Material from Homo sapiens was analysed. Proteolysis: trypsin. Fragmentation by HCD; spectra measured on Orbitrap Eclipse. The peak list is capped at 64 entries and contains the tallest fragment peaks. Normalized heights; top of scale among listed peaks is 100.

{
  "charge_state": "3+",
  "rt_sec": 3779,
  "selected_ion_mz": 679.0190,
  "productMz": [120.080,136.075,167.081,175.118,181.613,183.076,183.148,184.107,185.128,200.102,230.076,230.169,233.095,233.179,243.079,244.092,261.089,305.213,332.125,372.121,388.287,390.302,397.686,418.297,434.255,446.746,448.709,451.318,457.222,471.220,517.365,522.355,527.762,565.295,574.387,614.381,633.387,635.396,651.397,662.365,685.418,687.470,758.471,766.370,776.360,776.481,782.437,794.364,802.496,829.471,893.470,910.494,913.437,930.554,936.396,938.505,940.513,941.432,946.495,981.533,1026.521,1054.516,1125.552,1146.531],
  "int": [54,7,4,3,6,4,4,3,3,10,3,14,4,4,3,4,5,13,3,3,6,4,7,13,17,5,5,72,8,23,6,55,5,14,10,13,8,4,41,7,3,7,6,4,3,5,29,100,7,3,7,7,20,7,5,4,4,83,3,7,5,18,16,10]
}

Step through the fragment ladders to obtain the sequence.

The precursor sits at m/z 679.0190 with charge 3+, so the neutral mass is 2034.035 Da.

y ladder from the C-terminus, baseline water + proton = 19.018:
y1 451.318: +432.300 = K(+304.21)
y2 522.355: +71.037 = A
y3 651.397: +129.042 = E
y4 782.437: +131.040 = M
y5 910.494: +128.057 = Q
y6 981.533: +71.039 = A
Beyond the last y ion, up to the whole peptide (MH+): 1053.51 = a stretch of undetermined residues

The b-ion series, read from the N-terminus, with a start of 1.007 (one proton):
b1 434.255: +433.248 = E with the terminal +304.21
b2 565.295: +131.040 = M
b4 794.364: +229.069 = tentatively D + N, order unknown
b5 941.432: +147.068 = F
b6 1054.516: +113.084 = L/I
b7 1125.552: +71.036 = A

Result: [TMTpro]-EM<229.069>FLAQMEAK[TMTpro], incomplete where a mass is shown. Any L could be I.

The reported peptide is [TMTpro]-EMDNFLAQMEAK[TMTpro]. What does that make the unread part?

The gap of 229.069 is DN, calculated 229.070.
Whole peptide: calculated 2034.041 Da, measured 2034.035.

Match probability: 99%
Fragment annotation: y1 = 451.318 | y2 = 522.355 | y3 = 651.397 | y4 = 782.437 | y5 = 910.494 | y6 = 981.533 | b1 = 434.255 | b2 = 565.295 | b4 = 794.364 | b5 = 941.432 | b6 = 1054.516 | b7 = 1125.552 | y3-H2O = 633.387 | y5-NH3 = 893.470 | y5-H2O^2 = 446.746 | b4-H2O = 776.360 | a4 = 766.370 | a5 = 913.437 | a6 = 1026.521 | internal-LA = 185.128 | internal-AQ = 200.102 | internal-DN = 230.076 | internal-ME-CO = 233.095 | internal-ME-H2O = 243.079 | internal-ME = 261.089 | internal-MEA = 332.125 | imm(F) = 120.080 | cleaved tag = 305.213